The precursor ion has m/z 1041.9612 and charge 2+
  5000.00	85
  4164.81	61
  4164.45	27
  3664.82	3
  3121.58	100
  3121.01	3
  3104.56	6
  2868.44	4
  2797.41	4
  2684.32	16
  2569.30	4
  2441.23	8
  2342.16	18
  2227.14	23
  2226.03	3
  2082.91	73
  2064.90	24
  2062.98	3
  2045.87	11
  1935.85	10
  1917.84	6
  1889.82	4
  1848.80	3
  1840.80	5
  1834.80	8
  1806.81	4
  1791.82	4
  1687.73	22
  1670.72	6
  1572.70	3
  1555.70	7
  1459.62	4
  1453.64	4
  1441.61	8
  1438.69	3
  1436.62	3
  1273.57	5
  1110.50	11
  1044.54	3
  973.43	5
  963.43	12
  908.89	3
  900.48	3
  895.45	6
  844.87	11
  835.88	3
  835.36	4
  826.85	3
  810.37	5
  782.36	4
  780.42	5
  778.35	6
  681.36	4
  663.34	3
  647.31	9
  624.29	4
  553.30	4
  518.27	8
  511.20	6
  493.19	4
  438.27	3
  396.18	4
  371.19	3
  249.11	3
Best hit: LEQFEYYFGQMESQQR (90%)
Modifications: none | Elemental formula: C93H131N23O30S | Mass error: -3.6 ppm | Share of listed intensity explained: 10% | Residues whose order the peaks leave open: L1-E2, G9-Q10, E12-R16
Ion assignments:
ion	m/z
y8	963.43
y9	1110.50
b5	647.31
b4	518.27
y6	778.35
b6	810.37
b7	973.43
y14	1840.80
y10	1273.57
b11	1436.62
b3	371.19

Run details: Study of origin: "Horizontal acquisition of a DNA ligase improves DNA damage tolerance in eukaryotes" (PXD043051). The sample is from Adineta vaga. Sample conditions: material: whole animal soluble protein extract. Digest: trypsin. Data acquired on timsTOF Pro.